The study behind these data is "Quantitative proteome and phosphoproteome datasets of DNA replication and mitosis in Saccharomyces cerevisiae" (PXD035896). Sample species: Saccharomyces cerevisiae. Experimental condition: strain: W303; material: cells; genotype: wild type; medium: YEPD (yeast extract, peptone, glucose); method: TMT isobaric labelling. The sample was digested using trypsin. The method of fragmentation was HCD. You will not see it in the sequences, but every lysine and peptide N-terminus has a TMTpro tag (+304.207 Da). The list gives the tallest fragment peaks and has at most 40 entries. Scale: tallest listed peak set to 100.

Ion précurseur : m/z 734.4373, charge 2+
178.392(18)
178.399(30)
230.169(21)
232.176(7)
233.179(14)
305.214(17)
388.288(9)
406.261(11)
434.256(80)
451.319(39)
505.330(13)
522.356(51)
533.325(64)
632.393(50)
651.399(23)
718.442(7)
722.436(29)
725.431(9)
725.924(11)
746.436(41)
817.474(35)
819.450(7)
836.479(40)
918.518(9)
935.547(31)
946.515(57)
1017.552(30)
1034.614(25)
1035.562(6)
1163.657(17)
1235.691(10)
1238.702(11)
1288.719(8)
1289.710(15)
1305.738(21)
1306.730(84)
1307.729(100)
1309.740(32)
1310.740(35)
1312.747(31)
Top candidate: EVVNAEAK
Confidence: 99%
Molecular formula: C52[13C]14H112N12[15N]4O20
Monoisotopic mass: 1466.8590 Da
Error: +0.7 ppm
Backbone bonds with an ion: 7 of 7
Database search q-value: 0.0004
Organism: Saccharomyces cerevisiae
Precursor neutral mass: 1466.860 Da
Residues whose order the peaks leave open: none
Matched peaks:
- tag ion, 305.214
- a1, 406.261
- b1, 434.256
- y1, 451.319
- a2, 505.330
- y2, 522.356
- b2, 533.325
- b3, 632.393
- y3, 651.399
- a4, 718.442
- y4, 722.436
- precursor-H2O 2+, 725.431
- precursor-NH3 2+, 725.924
- b4, 746.436
- b5, 817.474
- y5-NH3, 819.450
- y5, 836.479
- y6-NH3, 918.518
- y6, 935.547
- b6, 946.515
- b7, 1017.552
- y7, 1034.614